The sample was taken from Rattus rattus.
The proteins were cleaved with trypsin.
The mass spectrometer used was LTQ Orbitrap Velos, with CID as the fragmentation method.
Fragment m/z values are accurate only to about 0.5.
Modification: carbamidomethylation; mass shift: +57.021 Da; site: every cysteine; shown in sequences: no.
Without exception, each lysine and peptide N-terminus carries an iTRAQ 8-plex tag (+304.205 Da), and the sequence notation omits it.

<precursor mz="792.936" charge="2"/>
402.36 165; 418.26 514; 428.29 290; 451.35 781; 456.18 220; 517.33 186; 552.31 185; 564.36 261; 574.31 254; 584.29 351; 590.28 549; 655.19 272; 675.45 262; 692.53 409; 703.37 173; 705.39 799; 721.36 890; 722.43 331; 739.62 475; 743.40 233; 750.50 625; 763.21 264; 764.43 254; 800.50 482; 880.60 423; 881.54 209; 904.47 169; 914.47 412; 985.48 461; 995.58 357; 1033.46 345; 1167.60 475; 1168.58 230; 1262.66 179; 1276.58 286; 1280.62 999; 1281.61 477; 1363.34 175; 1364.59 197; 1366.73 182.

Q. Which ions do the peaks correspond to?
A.
- y1 +K, 451.35
- y2 +T, 552.31
- y5 +AQE, 880.60
- y6 +D, 995.58
- y8 +GD, 1167.60
- y8^2+, 584.29
- b1 +L, 418.26
- b3 +GD, 590.28
- b4 +D, 705.39
- b6 +AQ, 904.47
- b7 +E, 1033.46
- y5 M+1, 881.54
- y8 M+1, 1168.58

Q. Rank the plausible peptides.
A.
  LGDDAQETK, 99%

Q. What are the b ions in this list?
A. b1, b3, b4, b6 and b7.